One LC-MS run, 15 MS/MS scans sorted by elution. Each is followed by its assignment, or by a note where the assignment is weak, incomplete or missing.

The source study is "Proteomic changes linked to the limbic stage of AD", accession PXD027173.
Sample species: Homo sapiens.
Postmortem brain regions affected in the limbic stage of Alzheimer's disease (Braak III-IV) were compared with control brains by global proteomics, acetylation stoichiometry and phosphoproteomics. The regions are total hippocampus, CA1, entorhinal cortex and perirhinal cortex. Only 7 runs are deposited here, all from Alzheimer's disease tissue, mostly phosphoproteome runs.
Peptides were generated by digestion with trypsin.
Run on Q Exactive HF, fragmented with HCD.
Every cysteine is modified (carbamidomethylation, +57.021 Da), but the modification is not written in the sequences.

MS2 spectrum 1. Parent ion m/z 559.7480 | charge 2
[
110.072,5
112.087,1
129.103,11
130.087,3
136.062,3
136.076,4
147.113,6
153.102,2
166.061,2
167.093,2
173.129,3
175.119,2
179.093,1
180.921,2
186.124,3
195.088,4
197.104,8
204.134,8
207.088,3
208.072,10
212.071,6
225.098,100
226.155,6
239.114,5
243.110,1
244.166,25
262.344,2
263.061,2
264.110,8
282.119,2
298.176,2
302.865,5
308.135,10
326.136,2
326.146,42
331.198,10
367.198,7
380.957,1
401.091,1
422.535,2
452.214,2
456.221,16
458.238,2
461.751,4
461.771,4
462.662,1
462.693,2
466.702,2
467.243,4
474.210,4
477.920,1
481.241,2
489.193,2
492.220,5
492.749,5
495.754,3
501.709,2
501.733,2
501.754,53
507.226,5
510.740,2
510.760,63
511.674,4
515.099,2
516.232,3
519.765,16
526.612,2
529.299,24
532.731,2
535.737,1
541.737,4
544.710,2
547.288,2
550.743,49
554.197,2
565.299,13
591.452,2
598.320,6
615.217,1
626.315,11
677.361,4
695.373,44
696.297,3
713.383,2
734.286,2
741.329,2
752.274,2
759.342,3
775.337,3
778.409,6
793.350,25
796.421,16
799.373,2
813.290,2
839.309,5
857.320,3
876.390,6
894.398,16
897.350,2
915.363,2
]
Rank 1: SHTPS[+79.9663]PTSPK, 99%
Explained intensity: 63%
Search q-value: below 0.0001
Stretches of unproven order: P6-T7
Fragment matches:
mz,ion
110.072,H immonium
129.103,y1-H2O+
130.087,y1-NH3+
147.113,y1+
197.104,a2+
207.088,b2-H2O+
225.098,b2+
226.155,y2-H2O+
239.114,int HT
244.166,y2+
308.135,b3-H2O+
326.146,b3+
331.198,y3+
467.243,y9-H3PO4++
492.220,b5-H3PO4+
507.226,y9-H2O++
510.760,p-H3PO4++
516.232,y9++
529.299,y5+
550.743,p-H2O++
598.320,y6-H3PO4+
695.373,y7-H3PO4+
696.297,y6+
775.337,y7-H2O+
793.350,y7+
796.421,y8-H3PO4+
857.320,b8-H2O+
876.390,y8-H2O+
894.398,y8+

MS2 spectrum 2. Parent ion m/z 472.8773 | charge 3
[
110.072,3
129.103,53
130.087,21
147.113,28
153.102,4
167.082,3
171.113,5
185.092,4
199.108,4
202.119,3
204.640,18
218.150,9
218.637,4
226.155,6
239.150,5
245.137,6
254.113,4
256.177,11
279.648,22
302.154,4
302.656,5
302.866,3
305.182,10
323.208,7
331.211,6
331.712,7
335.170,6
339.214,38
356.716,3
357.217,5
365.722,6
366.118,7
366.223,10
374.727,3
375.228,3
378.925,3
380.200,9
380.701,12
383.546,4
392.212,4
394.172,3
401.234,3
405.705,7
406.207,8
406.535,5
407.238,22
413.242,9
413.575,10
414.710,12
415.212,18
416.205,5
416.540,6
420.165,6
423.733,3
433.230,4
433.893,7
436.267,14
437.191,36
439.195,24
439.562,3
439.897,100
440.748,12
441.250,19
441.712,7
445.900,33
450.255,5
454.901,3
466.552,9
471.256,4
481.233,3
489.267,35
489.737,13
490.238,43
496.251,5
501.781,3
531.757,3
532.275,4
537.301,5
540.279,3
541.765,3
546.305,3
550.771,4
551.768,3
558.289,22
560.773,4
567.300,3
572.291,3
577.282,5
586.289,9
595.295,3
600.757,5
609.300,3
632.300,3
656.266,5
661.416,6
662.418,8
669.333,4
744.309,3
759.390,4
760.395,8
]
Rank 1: TPEGS[+79.9663]PVHGSGPSK, 90%
Explained intensity: 18%
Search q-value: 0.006
Stretches of unproven order: E3-S5, P6-V7, G9-S13
Fragment matches:
mz,ion
110.072,H immonium
129.103,y1-H2O+
130.087,y1-NH3+
147.113,y1+
171.113,a2+
199.108,b2+
335.170,y7++
433.230,y9++
439.195,y13+++
496.251,y11-H3PO4++
532.275,y6+
560.773,y12-H3PO4++
600.757,y12-H2O++
609.300,y13-H3PO4++
669.333,y7+

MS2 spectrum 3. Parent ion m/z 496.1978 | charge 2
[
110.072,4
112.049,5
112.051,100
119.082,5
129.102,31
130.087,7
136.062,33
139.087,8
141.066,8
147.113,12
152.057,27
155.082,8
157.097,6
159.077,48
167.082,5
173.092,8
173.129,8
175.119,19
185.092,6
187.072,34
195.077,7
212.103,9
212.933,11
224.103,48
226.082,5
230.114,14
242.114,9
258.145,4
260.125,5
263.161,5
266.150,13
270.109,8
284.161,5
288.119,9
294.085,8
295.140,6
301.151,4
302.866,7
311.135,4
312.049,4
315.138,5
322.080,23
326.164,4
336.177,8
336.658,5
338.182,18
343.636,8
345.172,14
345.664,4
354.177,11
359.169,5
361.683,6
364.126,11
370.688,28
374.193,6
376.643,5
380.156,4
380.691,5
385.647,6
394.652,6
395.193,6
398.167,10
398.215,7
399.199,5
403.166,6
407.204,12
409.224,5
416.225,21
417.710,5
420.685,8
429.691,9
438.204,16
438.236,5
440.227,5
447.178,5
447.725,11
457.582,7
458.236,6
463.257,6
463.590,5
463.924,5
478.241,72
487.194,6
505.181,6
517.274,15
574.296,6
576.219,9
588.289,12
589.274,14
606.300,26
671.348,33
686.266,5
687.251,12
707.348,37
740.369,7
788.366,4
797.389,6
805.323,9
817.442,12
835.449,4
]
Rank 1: DATQAS[+79.9663]YR, 99%
Explained intensity: 32%
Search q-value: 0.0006
Stretches of unproven order: D1-A2
Fragment matches:
mz,ion
159.077,a2+
175.119,y1+
187.072,b2+
260.125,a3+
270.109,b3-H2O+
288.119,b3+
301.151,int ATQ
338.182,y2+
343.636,y5-H2O++
354.177,y6-H3PO4++
394.652,y6-NH3++
398.167,b4-H2O+
403.166,y6++
407.204,y3-H3PO4+
478.241,y4-H3PO4+
487.194,p-H2O++
505.181,y3+
576.219,y4+
606.300,y5-H3PO4+
686.266,y5-H2O+
687.251,y5-NH3+
707.348,y6-H3PO4+
805.323,y6+

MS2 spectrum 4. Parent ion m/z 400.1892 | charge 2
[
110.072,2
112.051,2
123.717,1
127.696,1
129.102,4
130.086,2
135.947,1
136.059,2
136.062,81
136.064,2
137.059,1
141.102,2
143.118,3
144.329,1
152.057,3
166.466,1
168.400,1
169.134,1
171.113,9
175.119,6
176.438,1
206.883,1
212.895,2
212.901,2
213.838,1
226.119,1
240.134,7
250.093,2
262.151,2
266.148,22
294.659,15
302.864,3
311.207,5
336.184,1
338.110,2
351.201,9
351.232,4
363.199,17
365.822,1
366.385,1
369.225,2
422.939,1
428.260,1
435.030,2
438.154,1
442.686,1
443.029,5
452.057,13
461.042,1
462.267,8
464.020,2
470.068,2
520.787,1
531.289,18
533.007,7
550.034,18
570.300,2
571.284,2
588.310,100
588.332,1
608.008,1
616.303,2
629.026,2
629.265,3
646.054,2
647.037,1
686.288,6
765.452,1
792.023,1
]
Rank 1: IGS[+79.9663]VTSR, 99%
Explained intensity: 52%
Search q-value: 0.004
Stretches of unproven order: none
Fragment matches:
mz,ion
143.118,a2+
171.113,b2+
175.119,y1+
240.134,b3-H3PO4+
262.151,y2+
266.148,y5-H3PO4++
294.659,y6-H3PO4++
338.110,b3+
351.201,p-H3PO4++
363.199,y3+
462.267,y4+
531.289,y5-H3PO4+
588.310,y6-H3PO4+
629.265,y5+
686.288,y6+

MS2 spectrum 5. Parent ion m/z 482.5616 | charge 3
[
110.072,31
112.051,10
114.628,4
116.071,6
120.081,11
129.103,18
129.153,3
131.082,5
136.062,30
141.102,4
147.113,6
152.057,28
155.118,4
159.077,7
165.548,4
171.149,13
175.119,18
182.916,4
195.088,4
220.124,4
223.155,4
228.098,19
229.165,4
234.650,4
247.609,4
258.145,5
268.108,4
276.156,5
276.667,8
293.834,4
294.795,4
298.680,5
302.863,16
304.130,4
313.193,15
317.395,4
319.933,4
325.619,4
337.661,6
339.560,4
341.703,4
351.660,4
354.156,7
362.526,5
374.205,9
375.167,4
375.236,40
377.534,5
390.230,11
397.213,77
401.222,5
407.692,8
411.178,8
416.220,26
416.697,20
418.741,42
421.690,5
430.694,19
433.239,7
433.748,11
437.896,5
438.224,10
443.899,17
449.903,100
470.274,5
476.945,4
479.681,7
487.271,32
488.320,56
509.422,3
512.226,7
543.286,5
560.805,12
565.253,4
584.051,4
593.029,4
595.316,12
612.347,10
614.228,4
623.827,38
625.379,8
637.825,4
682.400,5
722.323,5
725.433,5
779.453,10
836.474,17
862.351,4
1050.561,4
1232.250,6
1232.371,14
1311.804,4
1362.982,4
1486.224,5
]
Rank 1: TGS[+79.9663]FHGPGHISLR, 99%
Explained intensity: 50%
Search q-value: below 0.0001
Stretches of unproven order: T1-G2, S11-L12
Fragment matches:
mz,ion
110.072,H immonium
120.081,F immonium
131.082,a2+
159.077,b2+
175.119,y1+
195.088,int HG
228.098,b3-H3PO4+
313.193,y5++
341.703,y6++
374.205,y10+++
375.167,b4-H3PO4+
375.236,y3+
390.230,y7++
418.741,y8++
430.694,b9-H3PO4++
449.903,p-H3PO4+++
479.681,b9++
487.271,y9++
488.320,y4+
512.226,b5-H3PO4+
560.805,y10++
595.316,y11-H3PO4++
623.827,y12-H3PO4++
625.379,y5+
682.400,y6+
779.453,y7+
836.474,y8+

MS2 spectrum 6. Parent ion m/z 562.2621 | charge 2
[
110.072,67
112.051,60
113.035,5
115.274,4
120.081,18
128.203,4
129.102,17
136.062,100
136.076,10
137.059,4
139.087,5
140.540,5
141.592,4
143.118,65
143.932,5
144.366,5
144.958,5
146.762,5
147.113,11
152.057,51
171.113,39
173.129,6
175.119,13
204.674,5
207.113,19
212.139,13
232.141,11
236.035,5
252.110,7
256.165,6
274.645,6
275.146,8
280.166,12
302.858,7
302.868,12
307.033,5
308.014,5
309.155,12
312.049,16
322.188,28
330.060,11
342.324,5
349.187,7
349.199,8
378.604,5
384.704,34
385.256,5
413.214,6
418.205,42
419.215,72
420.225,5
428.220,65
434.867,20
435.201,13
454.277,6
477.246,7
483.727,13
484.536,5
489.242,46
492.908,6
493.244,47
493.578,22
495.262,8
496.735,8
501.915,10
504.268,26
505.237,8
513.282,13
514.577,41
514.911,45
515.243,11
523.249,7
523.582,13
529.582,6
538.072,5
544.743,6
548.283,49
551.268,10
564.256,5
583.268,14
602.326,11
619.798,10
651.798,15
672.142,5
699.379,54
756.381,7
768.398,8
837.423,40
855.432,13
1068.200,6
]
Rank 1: GLSS[+79.9663]PLAGEGR, 99%
Explained intensity: 25%
Stretches of unproven order: G1-L2, S3-S4, G8-E9
Fragment matches:
mz,ion
143.118,a2+
171.113,b2+
175.119,y1+
232.141,y2+
384.704,y8-H3PO4++
418.205,y4+
428.220,y9-H3PO4++
489.242,y5+
602.326,y6+
699.379,y7+
768.398,y8-H3PO4+
855.432,y9-H3PO4+

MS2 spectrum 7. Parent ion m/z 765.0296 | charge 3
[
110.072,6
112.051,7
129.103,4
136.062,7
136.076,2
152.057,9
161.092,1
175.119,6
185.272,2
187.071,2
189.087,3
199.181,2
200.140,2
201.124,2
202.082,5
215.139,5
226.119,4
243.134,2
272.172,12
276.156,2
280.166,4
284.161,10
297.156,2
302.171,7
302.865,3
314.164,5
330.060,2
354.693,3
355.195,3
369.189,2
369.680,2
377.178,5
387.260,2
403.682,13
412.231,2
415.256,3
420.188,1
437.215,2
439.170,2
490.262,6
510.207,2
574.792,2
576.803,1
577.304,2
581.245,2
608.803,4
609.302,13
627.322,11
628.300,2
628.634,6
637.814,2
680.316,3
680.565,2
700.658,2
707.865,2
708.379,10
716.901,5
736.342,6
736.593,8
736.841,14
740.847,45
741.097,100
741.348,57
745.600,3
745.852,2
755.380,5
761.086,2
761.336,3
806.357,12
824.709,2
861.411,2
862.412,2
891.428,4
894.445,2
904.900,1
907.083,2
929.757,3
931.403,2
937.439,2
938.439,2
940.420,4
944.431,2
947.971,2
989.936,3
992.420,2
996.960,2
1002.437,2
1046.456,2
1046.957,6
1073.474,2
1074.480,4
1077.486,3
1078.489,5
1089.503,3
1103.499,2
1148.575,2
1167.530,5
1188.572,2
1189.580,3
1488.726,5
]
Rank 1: TSLIAASGKEDDLGEPQAAS[+79.9663]PR, 99%
Explained intensity: 18%
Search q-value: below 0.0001
Stretches of unproven order: T1-S2, A5-D12, G14-E15, P16-Q17
Fragment matches:
mz,ion
161.092,a2+
175.119,y1+
189.087,b2+
272.172,y2+
284.161,b3-H2O+
302.171,b3+
354.693,y7-H3PO4++
387.260,a4+
403.682,y7++
412.231,y4-H3PO4+
415.256,b4+
439.170,y3+
510.207,y4+
581.245,y5+
708.379,y7-H3PO4+
806.357,y7+
894.445,y9-H3PO4+
931.403,y18-NH3++
992.420,y9+
1188.572,b12+
1189.580,b12+ isotope

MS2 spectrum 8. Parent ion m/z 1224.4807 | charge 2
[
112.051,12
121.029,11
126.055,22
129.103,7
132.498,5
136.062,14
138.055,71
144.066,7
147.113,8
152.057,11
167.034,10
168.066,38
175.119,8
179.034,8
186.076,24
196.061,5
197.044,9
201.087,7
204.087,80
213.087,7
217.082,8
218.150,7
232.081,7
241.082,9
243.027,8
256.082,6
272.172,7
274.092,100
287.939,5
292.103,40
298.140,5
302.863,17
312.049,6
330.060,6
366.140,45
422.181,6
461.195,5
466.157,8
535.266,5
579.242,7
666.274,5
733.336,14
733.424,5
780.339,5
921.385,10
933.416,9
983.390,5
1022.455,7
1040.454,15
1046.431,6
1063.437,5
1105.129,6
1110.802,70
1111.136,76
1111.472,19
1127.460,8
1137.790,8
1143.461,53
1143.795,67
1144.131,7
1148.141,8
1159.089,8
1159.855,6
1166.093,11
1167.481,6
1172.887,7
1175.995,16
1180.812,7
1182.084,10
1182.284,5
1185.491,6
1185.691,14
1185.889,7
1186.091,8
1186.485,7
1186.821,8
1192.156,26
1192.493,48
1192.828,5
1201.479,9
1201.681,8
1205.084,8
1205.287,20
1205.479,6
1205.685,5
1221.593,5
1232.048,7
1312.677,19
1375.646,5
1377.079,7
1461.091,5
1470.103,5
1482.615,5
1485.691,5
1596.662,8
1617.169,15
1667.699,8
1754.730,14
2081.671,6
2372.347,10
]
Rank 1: S[+79.9663]SDPDLSANSDQESGVEDLSCR, 50%
Fragment matches:
mz,ion
175.119,y1+
422.181,y3+
535.266,y4+
1022.455,y9+

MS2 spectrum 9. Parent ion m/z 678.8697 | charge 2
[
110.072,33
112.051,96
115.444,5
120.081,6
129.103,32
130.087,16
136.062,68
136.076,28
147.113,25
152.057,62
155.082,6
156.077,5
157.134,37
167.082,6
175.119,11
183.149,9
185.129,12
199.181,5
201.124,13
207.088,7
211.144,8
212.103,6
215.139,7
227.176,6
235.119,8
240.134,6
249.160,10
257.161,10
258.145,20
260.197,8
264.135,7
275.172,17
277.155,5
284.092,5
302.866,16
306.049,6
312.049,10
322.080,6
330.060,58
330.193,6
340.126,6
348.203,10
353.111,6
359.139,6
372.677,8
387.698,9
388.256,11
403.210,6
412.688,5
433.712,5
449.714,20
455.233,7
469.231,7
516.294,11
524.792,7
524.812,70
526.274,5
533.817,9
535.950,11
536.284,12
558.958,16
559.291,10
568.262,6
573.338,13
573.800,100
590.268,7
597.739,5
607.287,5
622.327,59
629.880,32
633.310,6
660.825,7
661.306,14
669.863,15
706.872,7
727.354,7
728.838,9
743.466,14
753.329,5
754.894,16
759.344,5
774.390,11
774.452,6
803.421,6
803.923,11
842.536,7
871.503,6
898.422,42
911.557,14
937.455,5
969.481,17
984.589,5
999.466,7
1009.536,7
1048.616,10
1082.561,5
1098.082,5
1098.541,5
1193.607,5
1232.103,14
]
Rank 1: LPHS[+79.9663]VLLEIQK, 99%
Explained intensity: 40%
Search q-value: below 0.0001
Stretches of unproven order: L7-E8
Fragment matches:
mz,ion
110.072,H immonium
129.103,y1-H2O+
130.087,y1-NH3+
147.113,y1+
183.149,a2+
211.144,b2+
257.161,y2-H2O+
258.145,y2-NH3+
275.172,y2+
330.193,b3-H2O+
348.203,b3+
388.256,y3+
516.294,b5-H3PO4+
524.812,y9-H3PO4++
573.338,y10-H3PO4++
573.800,y9++
622.327,y10++
629.880,p-H3PO4++
669.863,p-H2O++
727.354,b6+
743.466,y6+
842.536,y7+
871.503,b8-H3PO4+
911.557,y8-H3PO4+
969.481,b8+
984.589,b9-H3PO4+
1009.536,y8+
1048.616,y9-H3PO4+
1082.561,b9+
1193.607,b10-NH3+

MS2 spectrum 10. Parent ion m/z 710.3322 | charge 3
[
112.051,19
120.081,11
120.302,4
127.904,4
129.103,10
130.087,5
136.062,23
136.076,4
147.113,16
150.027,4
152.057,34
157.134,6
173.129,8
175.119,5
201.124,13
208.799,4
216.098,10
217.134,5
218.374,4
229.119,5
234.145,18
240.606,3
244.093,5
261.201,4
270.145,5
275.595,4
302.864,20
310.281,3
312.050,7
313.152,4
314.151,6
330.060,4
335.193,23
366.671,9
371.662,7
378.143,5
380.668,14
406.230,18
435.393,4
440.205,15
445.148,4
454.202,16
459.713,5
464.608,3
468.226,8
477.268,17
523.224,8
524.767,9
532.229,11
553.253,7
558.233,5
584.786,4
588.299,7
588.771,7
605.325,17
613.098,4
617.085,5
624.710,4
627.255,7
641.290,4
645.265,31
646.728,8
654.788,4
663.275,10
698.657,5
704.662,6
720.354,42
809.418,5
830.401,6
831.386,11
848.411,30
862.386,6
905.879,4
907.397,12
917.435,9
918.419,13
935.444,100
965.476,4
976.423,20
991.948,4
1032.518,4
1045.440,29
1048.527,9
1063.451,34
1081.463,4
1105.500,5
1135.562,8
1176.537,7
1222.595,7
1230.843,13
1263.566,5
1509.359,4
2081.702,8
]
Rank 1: LPS[+79.9663]PTSPFSSLSQDQAATSK, 98%
Explained intensity: 58%
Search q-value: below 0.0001
Stretches of unproven order: L1-S3, P4-S6, P7-F8
Fragment matches:
mz,ion
120.081,F immonium
129.103,y1-H2O+
130.087,y1-NH3+
147.113,y1+
173.129,int SL-CO
201.124,int SL
216.098,int SQ
234.145,y2+
244.093,int QD
335.193,y3+
378.143,b3+
406.230,y4+
459.713,y9-NH3++
468.226,y9++
477.268,y5+
524.767,y10++
558.233,b5-H2O+
588.299,y6-NH3+
605.325,y6+
645.265,b6-H2O+
663.275,b6+
704.662,p-NH3+++
720.354,y7+
809.418,b8-H3PO4+
830.401,y8-H2O+
831.386,y8-NH3+
848.411,y8+
907.397,b8+
917.435,y9-H2O+
918.419,y9-NH3+
935.444,y9+
976.423,b9-H2O+
1048.527,y10+
1063.451,b10-H2O+
1081.463,b10+
1135.562,y11+
1176.537,b11-H2O+
1222.595,y12+
1263.566,b12-H2O+

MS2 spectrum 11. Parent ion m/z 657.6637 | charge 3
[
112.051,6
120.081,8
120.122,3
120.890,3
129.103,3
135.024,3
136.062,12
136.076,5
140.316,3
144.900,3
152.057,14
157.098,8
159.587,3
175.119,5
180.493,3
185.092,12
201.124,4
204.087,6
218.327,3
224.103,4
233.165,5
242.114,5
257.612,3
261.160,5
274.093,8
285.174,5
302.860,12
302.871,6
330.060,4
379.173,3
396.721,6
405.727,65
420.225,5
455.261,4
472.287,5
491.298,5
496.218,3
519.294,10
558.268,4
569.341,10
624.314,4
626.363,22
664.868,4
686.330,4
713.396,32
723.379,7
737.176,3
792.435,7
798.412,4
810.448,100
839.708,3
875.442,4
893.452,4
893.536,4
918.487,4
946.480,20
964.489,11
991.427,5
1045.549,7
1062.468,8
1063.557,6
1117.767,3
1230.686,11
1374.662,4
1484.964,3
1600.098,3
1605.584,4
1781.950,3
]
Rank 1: LFGASS[+79.9663]PPPGAVPSGPPLSR, 75% or LFGAS[+79.9663]SPPPGAVPSGPPLSR, 20%
Fragment matches (best match):
mz,ion
120.081,F immonium
157.098,int PS-CO
175.119,y1+
185.092,int PS
201.124,int LS
224.103,int PSG-H2O
233.165,a2+
242.114,int PSG
261.160,b2+
285.174,y5++
396.721,y8-H2O++
405.727,y8++
420.225,int PPPGA
455.261,y9++
472.287,y4+
519.294,y11++
569.341,y5+
626.363,y6+
664.868,y14++
713.396,y7+
792.435,y8-H2O+
810.448,y8+
893.452,b10-H3PO4+
964.489,b11-H3PO4+
991.427,b10+
1062.468,b11+
1063.557,b12-H3PO4+

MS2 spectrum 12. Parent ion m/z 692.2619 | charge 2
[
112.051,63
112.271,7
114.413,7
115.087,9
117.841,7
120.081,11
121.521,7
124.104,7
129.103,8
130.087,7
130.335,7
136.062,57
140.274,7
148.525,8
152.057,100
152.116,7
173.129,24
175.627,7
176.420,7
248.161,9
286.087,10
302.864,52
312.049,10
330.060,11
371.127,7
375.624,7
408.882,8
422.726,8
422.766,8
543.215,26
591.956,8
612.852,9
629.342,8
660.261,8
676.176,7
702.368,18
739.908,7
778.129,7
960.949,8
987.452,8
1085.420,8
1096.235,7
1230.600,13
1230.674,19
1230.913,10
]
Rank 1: SLM[+15.9949]S[+79.9663]S[+79.9663]PEDLTK, 90%
Explained intensity: 17%
Stretches of unproven order: S1-S5, P6-L9, T10-K11
Fragment matches:
mz,ion
129.103,y1-H2O+
130.087,y1-NH3+
173.129,a2+
248.161,y2+
543.215,y9-H3PO4++
660.261,p-CH4SO++
702.368,y6+
1085.420,y9-H3PO4+

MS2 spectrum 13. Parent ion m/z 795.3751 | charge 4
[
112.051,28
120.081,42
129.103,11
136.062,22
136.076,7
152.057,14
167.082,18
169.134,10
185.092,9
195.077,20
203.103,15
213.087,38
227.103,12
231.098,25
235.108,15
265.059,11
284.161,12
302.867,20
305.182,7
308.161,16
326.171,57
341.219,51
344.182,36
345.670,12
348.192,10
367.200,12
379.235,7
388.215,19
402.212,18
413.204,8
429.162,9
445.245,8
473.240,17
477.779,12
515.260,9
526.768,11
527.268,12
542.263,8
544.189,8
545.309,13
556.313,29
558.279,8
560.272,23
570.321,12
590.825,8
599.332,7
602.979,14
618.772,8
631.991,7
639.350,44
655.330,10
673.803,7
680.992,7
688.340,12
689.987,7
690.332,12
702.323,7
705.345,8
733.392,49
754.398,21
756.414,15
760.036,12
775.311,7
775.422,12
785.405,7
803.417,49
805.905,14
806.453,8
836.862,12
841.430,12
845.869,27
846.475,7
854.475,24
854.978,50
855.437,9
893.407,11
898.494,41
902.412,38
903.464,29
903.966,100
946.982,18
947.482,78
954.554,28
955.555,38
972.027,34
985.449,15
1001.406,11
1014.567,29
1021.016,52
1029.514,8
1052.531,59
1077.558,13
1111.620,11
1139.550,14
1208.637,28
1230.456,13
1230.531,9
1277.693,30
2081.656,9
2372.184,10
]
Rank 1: HSHTIGGLPESDDQSELPS[+79.9663]PPALPMSLSAK, 90%
Explained intensity: 29%
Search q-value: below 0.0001
Stretches of unproven order: H1-G7, P9-E10, S11-D13, Q14-E16, P18-S19, P21-A22, P24-L27, S28-K30
Fragment matches:
mz,ion
129.103,y1-H2O+
305.182,y3+
341.219,int IGGL
345.670,b7++
367.200,y7++
379.235,int PPAL
402.212,b8++
429.162,int PESD
515.260,b10++
544.189,int PESDD
556.313,y11++
558.279,b5-H2O+
590.825,y12-H3PO4++
639.350,y13-H3PO4++
673.803,b13++
688.340,y13++
690.332,b7+
733.392,y7+
775.422,a8+
785.405,b8-H2O+
803.417,b8+
836.862,b16-H2O++
845.869,b16++
846.475,y8+
893.407,b17-H2O++
902.412,b17++
1014.567,y10+
1029.514,b10+
1111.620,y11+
1139.550,y22-H3PO4++
1277.693,y13-H3PO4+

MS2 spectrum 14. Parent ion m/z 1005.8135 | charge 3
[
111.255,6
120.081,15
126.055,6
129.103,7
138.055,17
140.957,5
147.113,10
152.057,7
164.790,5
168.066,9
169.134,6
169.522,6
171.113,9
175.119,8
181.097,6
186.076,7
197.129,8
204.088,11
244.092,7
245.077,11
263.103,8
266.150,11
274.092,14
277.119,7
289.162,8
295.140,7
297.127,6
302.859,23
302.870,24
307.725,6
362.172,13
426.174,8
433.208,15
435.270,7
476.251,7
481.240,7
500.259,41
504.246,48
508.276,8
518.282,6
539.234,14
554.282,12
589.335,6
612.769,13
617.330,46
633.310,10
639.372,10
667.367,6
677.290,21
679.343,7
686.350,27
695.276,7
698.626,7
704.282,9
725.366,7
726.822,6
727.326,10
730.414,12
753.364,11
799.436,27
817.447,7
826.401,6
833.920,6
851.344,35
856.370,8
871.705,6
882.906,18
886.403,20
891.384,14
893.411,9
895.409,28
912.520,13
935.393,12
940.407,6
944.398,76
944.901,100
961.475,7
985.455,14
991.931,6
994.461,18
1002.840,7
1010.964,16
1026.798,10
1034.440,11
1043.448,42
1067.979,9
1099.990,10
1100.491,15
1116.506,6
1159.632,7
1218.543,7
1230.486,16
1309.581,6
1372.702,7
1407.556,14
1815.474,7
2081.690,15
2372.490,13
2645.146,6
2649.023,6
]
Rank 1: DFVAAIISIPTPPANTPDESQPSS[+79.9663]PGGGGR, 70% or DFVAAIISIPTPPANTPDESQPS[+79.9663]SPGGGGR, 15%
Fragment matches (best match):
mz,ion
120.081,F immonium
171.113,int VA
175.119,y1+
245.077,int DE
263.103,b2+
266.150,int PPA
289.162,y3+
362.172,b3+
426.174,y9++
433.208,b4+
476.251,a5+
481.240,int PPANT
500.259,y6+
504.246,b5+
589.335,a6+
617.330,b6+
695.276,y14-H2O++
704.282,y14++
730.414,b7+
753.364,y9-H3PO4+
799.436,b8-H2O+
817.447,b8+
851.344,y9+
895.409,y19-H3PO4++
912.520,b9-H2O+
935.393,y19-H2O++
944.398,y19++
944.901,y19++ isotope
994.461,y21-H3PO4++
1034.440,y21-H2O++
1043.448,y21++
1099.990,y22++
1100.491,y22++ isotope
1309.581,y14-H3PO4+
1407.556,y14+

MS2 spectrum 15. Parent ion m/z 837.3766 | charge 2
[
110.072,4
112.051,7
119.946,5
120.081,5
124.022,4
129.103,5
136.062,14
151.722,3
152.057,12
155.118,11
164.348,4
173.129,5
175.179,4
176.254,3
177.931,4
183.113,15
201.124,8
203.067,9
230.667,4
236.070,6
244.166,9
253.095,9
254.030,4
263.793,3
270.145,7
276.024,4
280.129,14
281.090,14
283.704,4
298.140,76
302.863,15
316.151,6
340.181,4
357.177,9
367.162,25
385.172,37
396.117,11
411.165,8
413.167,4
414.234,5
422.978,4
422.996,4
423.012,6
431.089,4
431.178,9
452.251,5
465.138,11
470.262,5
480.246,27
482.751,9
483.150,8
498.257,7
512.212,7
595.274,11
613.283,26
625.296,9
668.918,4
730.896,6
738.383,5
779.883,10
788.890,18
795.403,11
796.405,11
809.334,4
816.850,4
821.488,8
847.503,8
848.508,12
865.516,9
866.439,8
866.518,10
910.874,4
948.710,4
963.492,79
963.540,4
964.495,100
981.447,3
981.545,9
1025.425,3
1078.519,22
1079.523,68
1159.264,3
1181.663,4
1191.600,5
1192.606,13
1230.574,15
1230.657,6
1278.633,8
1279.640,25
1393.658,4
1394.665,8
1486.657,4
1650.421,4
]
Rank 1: S[+79.9663]LDSLDPAGLLTS[+79.9663]PK, 98%
Explained intensity: 40%
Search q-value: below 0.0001
Stretches of unproven order: S1-L2, P14-K15
Fragment matches:
mz,ion
129.103,y1-H2O+
183.113,b2-H3PO4+
244.166,y2+
253.095,a2+
281.090,b2+
298.140,b3-H3PO4+
316.151,int LDS
385.172,b4-H3PO4+
396.117,b3+
411.165,y3+
414.234,y4-H3PO4+
431.178,int DSLD
465.138,b4-H2O+
483.150,b4+
498.257,b5-H3PO4+
512.212,y4+
613.283,b6-H3PO4+
625.296,y5+
738.383,y6+
795.403,y7+
796.405,y7+ isotope
865.516,y9-H3PO4+
866.439,y8+
963.492,y9+
1078.519,y10+
1191.600,y11+
1278.633,y12+
1393.658,y13+